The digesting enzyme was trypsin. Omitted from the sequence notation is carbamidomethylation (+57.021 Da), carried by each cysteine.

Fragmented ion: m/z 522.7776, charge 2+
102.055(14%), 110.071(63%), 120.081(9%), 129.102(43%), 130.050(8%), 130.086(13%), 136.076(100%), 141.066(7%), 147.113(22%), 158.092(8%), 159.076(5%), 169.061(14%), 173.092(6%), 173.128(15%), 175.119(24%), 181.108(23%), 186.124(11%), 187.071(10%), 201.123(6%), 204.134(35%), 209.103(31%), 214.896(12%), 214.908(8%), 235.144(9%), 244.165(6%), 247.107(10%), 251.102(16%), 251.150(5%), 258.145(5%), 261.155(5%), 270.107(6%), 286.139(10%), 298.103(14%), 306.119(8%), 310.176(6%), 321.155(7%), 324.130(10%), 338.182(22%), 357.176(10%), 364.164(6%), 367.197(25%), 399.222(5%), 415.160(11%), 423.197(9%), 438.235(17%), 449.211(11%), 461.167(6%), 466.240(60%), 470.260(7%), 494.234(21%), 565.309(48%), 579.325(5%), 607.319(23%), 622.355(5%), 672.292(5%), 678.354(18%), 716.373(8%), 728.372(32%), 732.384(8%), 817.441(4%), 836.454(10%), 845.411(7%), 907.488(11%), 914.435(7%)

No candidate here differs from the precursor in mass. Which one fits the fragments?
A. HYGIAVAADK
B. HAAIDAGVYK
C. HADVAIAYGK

Best fit: C
A count of matched b and y ions gives 2 for A, 5 for B and 13 for C.

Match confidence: 99%
Fragment matches: imm Y (136.076), imm H (110.071), a5 (466.240), y1-H2O (129.102), y2 (204.134), b2 (209.103), y3 (367.197), b6 (607.319), a2 (181.108), y1 (147.113), b5 (494.234), b7 (678.354), y4 (438.235), y1-NH3 (130.086), y9 (907.488), y2-H2O (186.124), internal ADV (286.139), b3 (324.130), y8 (836.454), internal AD (187.071), internal ADVA (357.176), b4 (423.197), b3-H2O (306.119), y6 (622.355), a6 (579.325), internal AD-CO (159.076), internal DVAI (399.222)